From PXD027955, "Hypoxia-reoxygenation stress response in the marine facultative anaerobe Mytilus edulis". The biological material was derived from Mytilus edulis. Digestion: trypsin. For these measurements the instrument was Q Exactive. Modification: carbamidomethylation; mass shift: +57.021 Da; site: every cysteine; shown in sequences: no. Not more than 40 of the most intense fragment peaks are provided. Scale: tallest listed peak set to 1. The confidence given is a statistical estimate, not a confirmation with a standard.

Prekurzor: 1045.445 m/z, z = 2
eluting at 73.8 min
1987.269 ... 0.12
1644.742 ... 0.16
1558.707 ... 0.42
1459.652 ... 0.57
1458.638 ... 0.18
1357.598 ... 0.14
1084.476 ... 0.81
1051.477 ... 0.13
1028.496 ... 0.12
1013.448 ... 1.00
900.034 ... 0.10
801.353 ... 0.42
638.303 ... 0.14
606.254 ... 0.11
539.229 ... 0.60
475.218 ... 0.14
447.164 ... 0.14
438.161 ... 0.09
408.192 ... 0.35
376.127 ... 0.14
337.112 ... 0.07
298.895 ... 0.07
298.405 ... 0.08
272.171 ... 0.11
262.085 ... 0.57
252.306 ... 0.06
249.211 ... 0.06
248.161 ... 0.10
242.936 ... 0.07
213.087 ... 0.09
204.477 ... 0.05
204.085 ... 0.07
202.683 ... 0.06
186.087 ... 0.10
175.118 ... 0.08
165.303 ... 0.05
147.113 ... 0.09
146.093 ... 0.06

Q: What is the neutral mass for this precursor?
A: 2088.875 Da, found by subtracting 1.00728 from the m/z and multiplying the difference by 2.

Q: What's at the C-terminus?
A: K, that is, lysine.

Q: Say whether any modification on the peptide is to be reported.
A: No modifications to list.

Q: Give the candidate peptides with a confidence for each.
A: TCNAGQTCIAPDYVMCTK
Conf.: 99%

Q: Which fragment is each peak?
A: 147.11 (y1); 186.09 (int NA); 213.09 (int PD); 248.16 (y2); 262.09 (b2); 376.13 (b3); 408.19 (y3); 447.16 (b4); 475.22 (int PDYV); 539.23 (y4); 606.25 (int PDYVM); 638.30 (y5); 801.35 (y6); 1013.45 (y8); 1084.48 (y9); 1357.60 (y11); 1458.64 (y12)

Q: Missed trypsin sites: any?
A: No site was missed.

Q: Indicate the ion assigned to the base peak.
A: The ion y8 gives the peak at m/z 1013.448; it corresponds to the last 8 residues (PDYVMCTK), charge 1+.

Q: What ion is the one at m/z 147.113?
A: m/z 147.113 corresponds to y1, i.e. the last residue (K), charge 1+.